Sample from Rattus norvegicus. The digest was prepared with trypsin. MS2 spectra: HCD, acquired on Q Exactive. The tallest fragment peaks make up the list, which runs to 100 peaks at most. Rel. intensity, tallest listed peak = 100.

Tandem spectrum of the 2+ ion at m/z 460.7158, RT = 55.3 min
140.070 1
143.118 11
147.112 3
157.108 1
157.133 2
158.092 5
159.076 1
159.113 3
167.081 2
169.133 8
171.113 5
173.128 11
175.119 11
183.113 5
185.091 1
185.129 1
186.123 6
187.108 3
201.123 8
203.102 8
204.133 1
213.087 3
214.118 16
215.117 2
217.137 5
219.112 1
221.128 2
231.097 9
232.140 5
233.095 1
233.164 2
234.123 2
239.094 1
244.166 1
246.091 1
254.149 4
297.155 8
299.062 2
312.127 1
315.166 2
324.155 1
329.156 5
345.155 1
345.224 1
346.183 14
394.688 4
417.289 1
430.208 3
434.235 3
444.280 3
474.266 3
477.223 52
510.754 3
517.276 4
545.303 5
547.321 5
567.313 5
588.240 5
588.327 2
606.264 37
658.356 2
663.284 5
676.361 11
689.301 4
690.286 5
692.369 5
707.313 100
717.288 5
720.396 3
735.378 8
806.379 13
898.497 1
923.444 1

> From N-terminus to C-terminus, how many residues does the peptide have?
Its length is 8 residues.

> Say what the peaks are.
ion	m/z
y1 +R	175.119
y2 +G	232.140
y3 +N	346.183
y4 +M	477.223
y5 +E	606.264
y6 +T	707.313
y7 +V	806.379
b2 +[Carbamyl]-AV	214.118
b3 +T	315.166
y1-H2O	157.108
y1-NH3	158.092
y3-NH3	329.156
y6-NH3	690.286
y6-H2O^2	345.155
y7-H2O^2	394.688
b3-H2O	297.155
a2	186.123
internal VT-CO	173.128
internal VT-H2O	183.113
internal VT	201.123
internal TE-CO	203.102
internal TE-H2O	213.087
internal TE	231.097
internal MN	246.091

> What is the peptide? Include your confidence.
{"[Carbamyl]-AVTEMNGR": "85%", "none of these": "15%"}